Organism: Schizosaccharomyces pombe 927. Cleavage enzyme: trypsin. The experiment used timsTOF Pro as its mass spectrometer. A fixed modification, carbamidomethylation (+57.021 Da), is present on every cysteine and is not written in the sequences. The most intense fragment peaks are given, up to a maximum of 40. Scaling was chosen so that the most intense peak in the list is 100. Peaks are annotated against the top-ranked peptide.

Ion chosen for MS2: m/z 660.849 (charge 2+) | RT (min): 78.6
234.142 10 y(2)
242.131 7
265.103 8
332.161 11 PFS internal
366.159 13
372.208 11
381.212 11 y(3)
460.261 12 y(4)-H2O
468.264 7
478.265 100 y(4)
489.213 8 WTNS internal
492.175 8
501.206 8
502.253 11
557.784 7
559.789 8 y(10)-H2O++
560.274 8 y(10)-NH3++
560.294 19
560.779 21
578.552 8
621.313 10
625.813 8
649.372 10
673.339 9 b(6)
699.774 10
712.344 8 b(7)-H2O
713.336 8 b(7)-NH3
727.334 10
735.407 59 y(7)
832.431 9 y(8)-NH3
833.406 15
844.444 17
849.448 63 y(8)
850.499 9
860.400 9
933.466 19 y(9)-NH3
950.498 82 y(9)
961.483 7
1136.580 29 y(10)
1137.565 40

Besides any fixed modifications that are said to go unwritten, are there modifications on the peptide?
The answer is no.

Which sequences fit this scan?
ALWTNSGLPFSK, almost certain, 99%

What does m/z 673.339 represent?
Assignment for m/z 673.339: b(6), i.e. the first 6 residues (ALWTNS), charge 1+.

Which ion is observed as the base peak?
The signal at m/z 478.265 corresponds to y(4), namely the last 4 residues (PFSK), charge 1+.

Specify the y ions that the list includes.
y2, y3, y4, y7, y8, y9 and y10.